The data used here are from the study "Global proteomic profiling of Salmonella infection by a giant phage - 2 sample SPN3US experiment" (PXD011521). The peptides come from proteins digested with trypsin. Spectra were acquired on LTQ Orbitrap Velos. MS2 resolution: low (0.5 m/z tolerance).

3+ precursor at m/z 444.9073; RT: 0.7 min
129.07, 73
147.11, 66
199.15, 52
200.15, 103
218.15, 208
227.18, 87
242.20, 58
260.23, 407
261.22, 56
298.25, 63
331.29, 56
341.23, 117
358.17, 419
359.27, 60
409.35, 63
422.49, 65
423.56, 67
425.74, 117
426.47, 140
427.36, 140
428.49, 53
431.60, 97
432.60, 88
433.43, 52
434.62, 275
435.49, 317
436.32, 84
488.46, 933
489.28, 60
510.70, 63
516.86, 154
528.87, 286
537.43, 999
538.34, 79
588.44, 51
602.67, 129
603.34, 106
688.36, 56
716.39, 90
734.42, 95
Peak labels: y1+ = 147.11 | y2+ = 260.23 | y6+ = 734.42 | y8++ = 488.46 | y11++ = 602.67 | b10++ = 537.43 | y1-H2O+ = 129.07 | y2-H2O+ = 242.20 | y6-H2O+ = 716.39 | b4-NH3+ = 341.23 | b4+ or b7++ = 358.17 | b8++ or y7++ = 431.60
Leading candidate: KGGDIKDFPDLK
Certainty: 99%
Chemical formula: C60H97N15O19; Calculated monoisotopic mass: 1331.7085 Da; Share of listed intensity explained: 54%; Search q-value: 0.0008; Neutral mass: 1331.700 Da